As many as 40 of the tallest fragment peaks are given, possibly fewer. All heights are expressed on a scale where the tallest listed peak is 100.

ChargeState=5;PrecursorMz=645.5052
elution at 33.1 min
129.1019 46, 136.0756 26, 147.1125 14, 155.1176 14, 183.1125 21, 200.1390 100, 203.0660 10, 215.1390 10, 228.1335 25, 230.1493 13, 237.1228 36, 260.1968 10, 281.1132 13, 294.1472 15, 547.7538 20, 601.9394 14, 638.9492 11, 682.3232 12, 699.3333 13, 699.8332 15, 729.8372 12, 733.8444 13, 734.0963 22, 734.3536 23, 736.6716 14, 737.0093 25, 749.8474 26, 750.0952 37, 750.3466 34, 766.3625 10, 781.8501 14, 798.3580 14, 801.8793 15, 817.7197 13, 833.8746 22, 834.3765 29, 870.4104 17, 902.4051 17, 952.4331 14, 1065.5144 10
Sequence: NLSDSEKELYIQHAKEDETRYHNEM[Oxidation]K (90%)
Molecular formula: C136H211N39O50S
Precursor mass error: +0.3 ppm
Species: Homo sapiens
Assignments: y1-H2O = 129.10; Y immonium = 136.08; y1 = 147.11; a2 = 200.14; b2 = 228.13; y2-CH4SO = 230.15; y2 = 294.15; y8++ = 547.75; y14+++ = 601.94; y16+++ = 682.32; y17+++ = 736.67; y17+++ M+1 = 737.01; y12-CH4SO++ = 766.36; y12++ = 798.36; y13-CH4SO++ = 801.88; y13++ = 833.87; y13++ M+1 = 834.38; y14-CH4SO++ = 870.41; y14++ = 902.41

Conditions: Taxon: Homo sapiens. For digestion, trypsin was used. Ion dissociation was performed by HCD.